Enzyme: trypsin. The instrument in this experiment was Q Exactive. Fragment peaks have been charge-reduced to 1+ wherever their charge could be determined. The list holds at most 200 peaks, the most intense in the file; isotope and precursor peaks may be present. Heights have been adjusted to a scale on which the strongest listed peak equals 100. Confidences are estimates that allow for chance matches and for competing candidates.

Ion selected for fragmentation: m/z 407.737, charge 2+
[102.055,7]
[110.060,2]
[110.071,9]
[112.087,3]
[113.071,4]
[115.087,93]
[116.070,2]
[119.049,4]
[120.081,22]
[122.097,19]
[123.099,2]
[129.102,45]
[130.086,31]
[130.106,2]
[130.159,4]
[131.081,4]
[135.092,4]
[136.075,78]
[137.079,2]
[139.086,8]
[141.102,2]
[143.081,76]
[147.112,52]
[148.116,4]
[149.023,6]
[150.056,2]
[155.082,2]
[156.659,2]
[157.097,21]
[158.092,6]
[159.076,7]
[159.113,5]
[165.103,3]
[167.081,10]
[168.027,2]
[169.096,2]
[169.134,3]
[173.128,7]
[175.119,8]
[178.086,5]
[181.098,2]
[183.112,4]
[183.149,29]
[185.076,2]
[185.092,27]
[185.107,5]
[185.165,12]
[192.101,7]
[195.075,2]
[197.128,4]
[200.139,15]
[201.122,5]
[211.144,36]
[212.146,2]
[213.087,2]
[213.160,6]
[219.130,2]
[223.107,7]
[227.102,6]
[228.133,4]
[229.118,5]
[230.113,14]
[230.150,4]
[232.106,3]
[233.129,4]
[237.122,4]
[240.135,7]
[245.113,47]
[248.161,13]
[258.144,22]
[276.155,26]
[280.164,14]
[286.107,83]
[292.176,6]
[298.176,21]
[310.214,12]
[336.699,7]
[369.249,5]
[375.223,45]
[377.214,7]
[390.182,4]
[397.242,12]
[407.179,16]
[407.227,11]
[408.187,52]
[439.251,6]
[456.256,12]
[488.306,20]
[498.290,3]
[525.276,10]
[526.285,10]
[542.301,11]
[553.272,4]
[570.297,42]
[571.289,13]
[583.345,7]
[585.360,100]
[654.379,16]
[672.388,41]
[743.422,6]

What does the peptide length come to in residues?
8 residues.

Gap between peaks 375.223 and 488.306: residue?
Observed 113.083, residue mass 113.084, matched to leucine or isoleucine (L/I).

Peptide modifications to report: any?
No, none.

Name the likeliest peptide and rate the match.
#1 AASPIVEK [near certain, 99%]

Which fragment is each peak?
102.055 = immonium E, 115.087 = a(2), 129.102 = y(1)-H2O, 130.086 = y(1)-NH3, 130.106 = y(1)-H2O iso1, 143.081 = b(2), 147.112 = y(1), 148.116 = y(1) iso1, 230.113 = b(3), 258.144 = y(2)-H2O, 276.155 = y(2), 280.164 = internal-SPI-H2O, 298.176 = internal-SPI, 310.214 = internal-PIV, 336.699 = y(6)++, 375.223 = y(3), 397.242 = internal-SPIV, 439.251 = internal-PIVE, 488.306 = y(4), 585.360 = y(5), 654.379 = y(6)-H2O, 672.388 = y(6), 743.422 = y(7)

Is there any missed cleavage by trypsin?
No.

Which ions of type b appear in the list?
b2 and b3.